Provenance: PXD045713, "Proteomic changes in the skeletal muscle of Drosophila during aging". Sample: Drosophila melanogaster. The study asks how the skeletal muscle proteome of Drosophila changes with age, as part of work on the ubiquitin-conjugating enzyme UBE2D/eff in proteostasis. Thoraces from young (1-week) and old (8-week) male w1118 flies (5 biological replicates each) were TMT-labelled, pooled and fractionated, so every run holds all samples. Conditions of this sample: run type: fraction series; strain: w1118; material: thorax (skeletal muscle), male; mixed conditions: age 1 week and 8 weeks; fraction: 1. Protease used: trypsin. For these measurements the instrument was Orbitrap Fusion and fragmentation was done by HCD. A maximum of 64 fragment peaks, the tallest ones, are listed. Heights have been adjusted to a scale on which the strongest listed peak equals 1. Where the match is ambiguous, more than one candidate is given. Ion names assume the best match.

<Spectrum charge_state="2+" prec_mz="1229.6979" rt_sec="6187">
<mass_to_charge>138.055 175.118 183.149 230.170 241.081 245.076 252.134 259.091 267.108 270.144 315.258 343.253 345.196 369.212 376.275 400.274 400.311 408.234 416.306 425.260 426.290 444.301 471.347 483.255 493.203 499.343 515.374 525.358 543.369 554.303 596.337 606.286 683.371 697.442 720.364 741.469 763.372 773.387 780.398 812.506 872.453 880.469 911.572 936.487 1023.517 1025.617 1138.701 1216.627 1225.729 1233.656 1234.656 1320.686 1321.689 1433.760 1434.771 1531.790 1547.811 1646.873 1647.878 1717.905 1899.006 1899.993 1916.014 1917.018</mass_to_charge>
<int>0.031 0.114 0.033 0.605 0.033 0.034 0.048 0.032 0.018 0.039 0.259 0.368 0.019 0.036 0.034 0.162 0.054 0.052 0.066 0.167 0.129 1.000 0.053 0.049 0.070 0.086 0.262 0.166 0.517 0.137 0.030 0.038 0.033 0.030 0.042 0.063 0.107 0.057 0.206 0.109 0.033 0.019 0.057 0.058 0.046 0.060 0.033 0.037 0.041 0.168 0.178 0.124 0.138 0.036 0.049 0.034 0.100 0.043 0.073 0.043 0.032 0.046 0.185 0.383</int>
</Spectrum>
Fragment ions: 175.118 y1 +R, 425.260 y3 +HI, 554.303 y4 +E, 780.398 y6 +PE, 936.487 y8 +GV, 1023.517 y9 +S, 1233.656 y11 +PI, 1320.686 y12 +S, 1433.760 y13 +L, 1547.811 y14 +N, 1646.873 y15 +V, 1717.905 y16 +A, 1916.014 y18 +PT, 343.253 b1 +(tmt)-I, 444.301 b2 +T, 543.369 b3 +V, 741.469 b5 +PT, 812.506 b6 +A, 911.572 b7 +V, 1025.617 b8 +N, 1138.701 b9 +L, 1225.729 b10 +S, 408.234 y3-NH3, 763.372 y6-NH3, 1216.627 y11-NH3, 1899.006 y18-NH3, 426.290 b2-H2O, 525.358 b3-H2O, 315.258 a1, 416.306 a2, 515.374 a3, 241.081 int EE-H2O, 252.134 int PTA-H2O, 259.091 int EE, 267.108 int EH, 270.144 int PTA, 369.212 int VPTA, 483.255 int PTAVN, 493.203 int PEEH, 596.337 int PTAVNL, 606.286 int PEEHI, 230.170 whole tag, 1234.656 y11 isotope, 1321.689 y12 isotope, 1434.771 y13 isotope, 1647.878 y15 isotope, 1917.018 y18 isotope
Suggested sequence: (tmt)-ITVPTAVNLSPISGVPEEHIR
Estimated probability: 99%
Alternative assignments: none
Modified residues: a TMT 6/10/11-plex tag on the N-terminus; Chemical formula: C107[13C]4H185N28[15N]O33; Monoisotopic mass: 2457.3794 Da; Share of listed intensity explained: 89%; Backbone bonds with an ion: 15 of 20; Protein match: NADH dehydrogenase [ubiquinone] iron-sulfur protein 4, mitochondrial (ND-18, Q9VWI0); Taxon: Drosophila melanogaster; Observed mass: 2457.381 Da; Stretches of unproven order: P4-T5, P11-I12, G14-V15, P16-E17, H19-I20